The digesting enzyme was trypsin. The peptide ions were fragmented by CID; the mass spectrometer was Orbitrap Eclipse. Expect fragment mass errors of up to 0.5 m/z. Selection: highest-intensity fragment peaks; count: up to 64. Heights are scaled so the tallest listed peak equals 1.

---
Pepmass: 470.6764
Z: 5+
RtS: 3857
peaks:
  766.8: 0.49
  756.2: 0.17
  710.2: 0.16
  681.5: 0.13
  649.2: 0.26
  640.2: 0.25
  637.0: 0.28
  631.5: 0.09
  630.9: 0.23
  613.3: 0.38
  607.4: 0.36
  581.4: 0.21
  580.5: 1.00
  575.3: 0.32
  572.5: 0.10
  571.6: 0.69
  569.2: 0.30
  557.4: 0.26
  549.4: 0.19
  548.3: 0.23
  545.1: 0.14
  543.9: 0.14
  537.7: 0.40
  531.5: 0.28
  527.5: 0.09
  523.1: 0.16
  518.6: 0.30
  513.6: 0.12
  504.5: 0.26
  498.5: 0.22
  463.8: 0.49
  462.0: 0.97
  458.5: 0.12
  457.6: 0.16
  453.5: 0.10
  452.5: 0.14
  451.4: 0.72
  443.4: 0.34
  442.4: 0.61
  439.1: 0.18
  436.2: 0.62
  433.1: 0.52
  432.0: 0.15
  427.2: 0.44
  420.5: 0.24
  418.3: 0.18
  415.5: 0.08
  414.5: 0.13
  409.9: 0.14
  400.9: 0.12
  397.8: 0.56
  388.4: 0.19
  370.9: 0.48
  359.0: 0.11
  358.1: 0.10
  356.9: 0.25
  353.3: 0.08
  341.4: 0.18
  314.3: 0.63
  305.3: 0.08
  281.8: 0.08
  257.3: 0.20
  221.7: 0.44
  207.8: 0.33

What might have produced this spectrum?
[+304.2071]-HANIVTLHDIIHTEK[+304.2071] (confidence 0.99)

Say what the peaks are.
580.5 [y2 or y7²⁺], 451.4 [y1], 314.3 [b3²⁺], 436.2 [b9³⁺], 442.4 [b1], 397.8 [b8³⁺], 766.8 [b11²⁺], 370.9 [b4²⁺], 221.7 [b1²⁺], 537.7 [y11³⁺], 613.3 [y13³⁺], 575.3 [y12³⁺], 649.2 [y8²⁺], 420.5 [b5²⁺], 257.3 [b2²⁺], 756.2 [y10²⁺], 710.2 [b10²⁺], 452.5 [y1 13C], 681.5 [y3], 527.5 [b7²⁺]